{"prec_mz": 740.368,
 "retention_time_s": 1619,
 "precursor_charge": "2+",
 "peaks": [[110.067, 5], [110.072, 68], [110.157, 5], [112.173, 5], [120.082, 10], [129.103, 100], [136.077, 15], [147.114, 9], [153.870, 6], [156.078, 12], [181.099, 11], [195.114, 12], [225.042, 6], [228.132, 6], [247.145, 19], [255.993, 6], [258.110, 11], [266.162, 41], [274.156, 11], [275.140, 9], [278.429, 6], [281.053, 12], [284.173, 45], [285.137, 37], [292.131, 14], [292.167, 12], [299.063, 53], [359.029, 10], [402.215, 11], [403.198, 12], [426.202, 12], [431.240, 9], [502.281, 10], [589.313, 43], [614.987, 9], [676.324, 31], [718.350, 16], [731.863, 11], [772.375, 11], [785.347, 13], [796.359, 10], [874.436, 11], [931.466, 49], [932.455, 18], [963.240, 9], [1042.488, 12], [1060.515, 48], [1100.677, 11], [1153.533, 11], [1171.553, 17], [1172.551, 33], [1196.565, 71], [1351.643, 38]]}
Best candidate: KYQEGGVESAFHK [very high]
PTMs: none | Elemental formula: C66H98N18O21 | Order not shown by the fragments: G6-V7
Assigned peaks: 147.114 y1; 284.173 y2; 431.240 y3; 502.281 y4; 589.313 y5; 718.350 y6; 874.436 y8; 931.466 y9; 1060.515 y10; 1351.643 y12; 676.324 y12^2; 292.167 b2; 1196.565 b11; 129.103 y1-H2O; 266.162 y2-H2O; 1042.488 y10-H2O; 1171.553 y11-NH3; 274.156 b2-H2O; 275.140 b2-NH3; 402.215 b3-H2O; 403.198 b3-NH3; 731.863 prec-NH3^2; 258.110 int. QE; 285.137 int. FH; 292.131 int. YQ; 110.072 immonium H; 120.082 immonium F; 136.077 immonium Y

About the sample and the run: The material is from Homo sapiens. Fragment ions were generated by HCD.